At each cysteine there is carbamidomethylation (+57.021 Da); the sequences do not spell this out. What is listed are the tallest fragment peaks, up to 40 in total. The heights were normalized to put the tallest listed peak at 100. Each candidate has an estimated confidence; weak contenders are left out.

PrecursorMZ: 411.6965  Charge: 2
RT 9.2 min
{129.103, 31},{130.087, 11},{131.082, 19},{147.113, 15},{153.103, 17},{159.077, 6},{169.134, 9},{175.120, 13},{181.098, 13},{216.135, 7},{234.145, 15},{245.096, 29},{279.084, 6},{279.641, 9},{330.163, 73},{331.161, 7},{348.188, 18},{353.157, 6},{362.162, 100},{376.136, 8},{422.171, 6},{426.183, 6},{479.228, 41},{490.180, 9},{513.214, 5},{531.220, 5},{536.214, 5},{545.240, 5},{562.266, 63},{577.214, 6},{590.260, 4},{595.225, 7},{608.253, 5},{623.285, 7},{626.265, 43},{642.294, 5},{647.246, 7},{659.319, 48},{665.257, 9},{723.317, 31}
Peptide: VPM[+15.9949]MNSK (confident)
Theoretical neutral mass: 821.3775 Da | Precursor mass error: +1.1 ppm | Share of listed intensity explained: 80% | Cleavages seen: 6 of 6 | Protein: Plasma protease C1 inhibitor (SERPING1, P05155) | Taxon: Homo sapiens | Measured neutral mass: 821.378 Da | Stretches of unproven order: none
Peaks accounted for: 362.162 = y6++ | 330.163 = y6-CH4SO++ | 562.266 = y5-CH4SO+ | 659.319 = y6-CH4SO+ | 626.265 = y5+ | 479.228 = y4+ | 723.317 = y6+ | 129.103 = y1-H2O+ | 245.096 = int. PM[+15.9949] | 348.188 = y3+ | 234.145 = y2+ | 147.113 = y1+ | 130.087 = y1-NH3+ | 169.134 = a2+ | 490.180 = int. PM[+15.9949]MN | 376.136 = int. PM[+15.9949]M | 331.161 = y3-NH3+ | 216.135 = y2-H2O+ | 353.157 = y6-H2O++ | 577.214 = int. PM[+15.9949]MNS | 279.084 = int. M[+15.9949]M | 608.253 = y5-H2O+

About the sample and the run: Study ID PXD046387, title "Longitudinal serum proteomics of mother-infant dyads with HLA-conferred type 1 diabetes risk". Organism: Homo sapiens. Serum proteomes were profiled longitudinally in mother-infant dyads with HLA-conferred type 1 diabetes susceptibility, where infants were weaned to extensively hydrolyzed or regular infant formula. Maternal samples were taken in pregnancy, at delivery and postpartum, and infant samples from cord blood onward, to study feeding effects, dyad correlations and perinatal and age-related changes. Experimental condition: material: serum; clinical group: HLA-conferred type 1 diabetes risk. Digestion of the proteins employed trypsin. Instrument used: Q Exactive HF. Fragmentation used: HCD.